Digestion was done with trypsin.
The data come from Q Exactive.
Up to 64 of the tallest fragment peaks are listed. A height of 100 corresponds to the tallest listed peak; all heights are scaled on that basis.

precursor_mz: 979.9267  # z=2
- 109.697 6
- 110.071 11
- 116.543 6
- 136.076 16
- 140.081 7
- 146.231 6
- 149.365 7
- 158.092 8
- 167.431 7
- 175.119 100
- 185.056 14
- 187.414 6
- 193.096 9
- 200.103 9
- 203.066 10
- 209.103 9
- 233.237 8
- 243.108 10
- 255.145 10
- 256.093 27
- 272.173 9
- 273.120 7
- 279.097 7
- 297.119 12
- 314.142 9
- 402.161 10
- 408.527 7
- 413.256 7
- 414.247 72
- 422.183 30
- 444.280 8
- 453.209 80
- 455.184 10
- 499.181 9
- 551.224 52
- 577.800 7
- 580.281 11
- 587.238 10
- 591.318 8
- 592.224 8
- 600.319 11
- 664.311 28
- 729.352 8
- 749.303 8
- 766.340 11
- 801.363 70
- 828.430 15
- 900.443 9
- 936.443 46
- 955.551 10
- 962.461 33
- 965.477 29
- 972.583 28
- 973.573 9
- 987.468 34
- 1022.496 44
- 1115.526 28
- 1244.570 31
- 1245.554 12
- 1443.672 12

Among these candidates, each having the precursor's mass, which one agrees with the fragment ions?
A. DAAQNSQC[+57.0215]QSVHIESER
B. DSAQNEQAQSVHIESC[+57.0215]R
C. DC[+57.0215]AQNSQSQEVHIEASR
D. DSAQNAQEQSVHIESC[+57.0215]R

D
The b and y ion matches total 3 for A, 11 for B, 1 for C and 13 for D.

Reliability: 90%
Explained peaks: {"175.119": "y1", "422.183": "y3", "551.224": "y4", "664.311": "y5", "801.363": "y6", "900.443": "y7", "987.468": "y8", "1115.526": "y9", "1244.570": "y10", "1443.672": "y12", "203.066": "b2", "402.161": "b4", "587.238": "b6", "158.092": "y1-NH3", "185.056": "b2-H2O", "256.093": "b3-H2O", "499.181": "b5-NH3", "200.103": "AQ internal", "243.108": "QN internal", "110.071": "Imm-H"}